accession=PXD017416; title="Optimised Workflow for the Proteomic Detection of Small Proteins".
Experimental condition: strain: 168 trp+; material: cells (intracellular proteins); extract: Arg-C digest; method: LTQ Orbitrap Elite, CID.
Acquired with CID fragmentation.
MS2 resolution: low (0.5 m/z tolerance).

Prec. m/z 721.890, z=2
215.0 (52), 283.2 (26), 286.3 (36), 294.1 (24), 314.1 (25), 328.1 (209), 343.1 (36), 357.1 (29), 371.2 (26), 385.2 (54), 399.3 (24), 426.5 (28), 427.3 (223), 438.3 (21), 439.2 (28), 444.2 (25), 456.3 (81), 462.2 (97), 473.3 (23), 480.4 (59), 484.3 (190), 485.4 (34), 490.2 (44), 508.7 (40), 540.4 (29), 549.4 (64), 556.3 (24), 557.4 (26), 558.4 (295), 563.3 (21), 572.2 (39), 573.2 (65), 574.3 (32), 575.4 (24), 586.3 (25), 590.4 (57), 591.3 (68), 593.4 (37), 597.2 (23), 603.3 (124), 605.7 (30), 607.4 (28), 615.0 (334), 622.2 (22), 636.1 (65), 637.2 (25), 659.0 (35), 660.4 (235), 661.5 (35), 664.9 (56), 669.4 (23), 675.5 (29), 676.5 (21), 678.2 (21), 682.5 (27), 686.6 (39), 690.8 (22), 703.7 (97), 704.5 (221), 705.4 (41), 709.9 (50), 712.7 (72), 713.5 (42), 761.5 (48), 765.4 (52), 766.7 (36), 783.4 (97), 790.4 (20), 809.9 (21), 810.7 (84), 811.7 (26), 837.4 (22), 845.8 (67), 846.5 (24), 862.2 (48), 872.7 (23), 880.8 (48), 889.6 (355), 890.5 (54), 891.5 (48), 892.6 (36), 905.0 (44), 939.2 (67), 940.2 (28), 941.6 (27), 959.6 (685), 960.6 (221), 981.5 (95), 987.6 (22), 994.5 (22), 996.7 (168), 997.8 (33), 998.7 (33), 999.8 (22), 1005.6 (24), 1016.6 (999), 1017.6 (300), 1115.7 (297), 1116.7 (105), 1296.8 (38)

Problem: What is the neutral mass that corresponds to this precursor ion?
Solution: 1441.765 Da, the result of (m/z minus 1.00728) times 2.

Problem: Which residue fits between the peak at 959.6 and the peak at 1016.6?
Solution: Taking the difference yields 57.0, in agreement with glycine (G), residue mass 57.0.

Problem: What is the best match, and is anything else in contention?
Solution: DVIVGPTTPTPAFK (prob. 99%)

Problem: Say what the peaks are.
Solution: 215.0: b2; 294.1: y2; 328.1: b3; 399.3: a4; 427.3: b4; 444.2: y4-18; 456.3: a5; 462.2: y4; 484.3: b5; 485.4: b5 iso1; 558.4: y11^2; 615.0: y12^2; 660.4: y6; 661.5: y6 iso1; 682.5: b7; 765.4: b8-18; 783.4: b8; 959.6: y9; 960.6: y9 iso1; 981.5: b10; 1016.6: y10; 1017.6: y10 iso1; 1115.7: y11; 1116.7: y11 iso1

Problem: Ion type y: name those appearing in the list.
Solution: y2, y4, y6, y9, y10, y11 and y12.

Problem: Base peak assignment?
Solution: At m/z 1016.6 the ion is y10, which denotes the last 10 residues (GPTTPTPAFK), charge 1+.